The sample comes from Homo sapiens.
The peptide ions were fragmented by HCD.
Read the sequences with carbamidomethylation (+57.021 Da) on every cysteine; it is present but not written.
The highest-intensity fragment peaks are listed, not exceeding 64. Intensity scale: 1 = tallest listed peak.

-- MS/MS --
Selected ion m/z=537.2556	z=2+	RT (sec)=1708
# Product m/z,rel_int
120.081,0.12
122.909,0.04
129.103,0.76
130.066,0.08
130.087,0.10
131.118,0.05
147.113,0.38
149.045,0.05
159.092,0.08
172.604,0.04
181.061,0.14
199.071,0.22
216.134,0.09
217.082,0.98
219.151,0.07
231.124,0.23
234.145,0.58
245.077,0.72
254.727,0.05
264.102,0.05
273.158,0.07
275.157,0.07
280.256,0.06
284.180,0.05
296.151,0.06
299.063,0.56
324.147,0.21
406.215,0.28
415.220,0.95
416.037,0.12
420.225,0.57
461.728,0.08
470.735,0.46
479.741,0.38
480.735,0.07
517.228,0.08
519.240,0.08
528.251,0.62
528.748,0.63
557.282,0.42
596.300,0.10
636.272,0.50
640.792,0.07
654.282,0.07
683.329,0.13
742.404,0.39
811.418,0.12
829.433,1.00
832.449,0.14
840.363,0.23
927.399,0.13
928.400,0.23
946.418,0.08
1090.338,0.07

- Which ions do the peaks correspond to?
  y7	829.43
a2	217.08
y7(2+)	415.22
y1-H2O	129.10
b2	245.08
precursor-H2O(2+) iso1	528.75
precursor-H2O(2+)	528.25
y2	234.15
y3	420.23
b6-H2O	636.27
y8-H2O(2+)	470.74
y4	557.28
y6	742.40
y8(2+)	479.74
y1	147.11
y7-H2O(2+)	406.22
b7	840.36
int HW	324.15
b8	927.40
y7-H2O	811.42
y1-NH3	130.09
y2-H2O	216.13
imm(W)	159.09
b5	517.23
int SGK	273.16
b6	654.28
int HW-CO	296.15

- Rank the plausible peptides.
  DESGKHWSK
Probability correct: 99%

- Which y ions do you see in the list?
  y1, y2, y3, y4, y6, y7 and y8.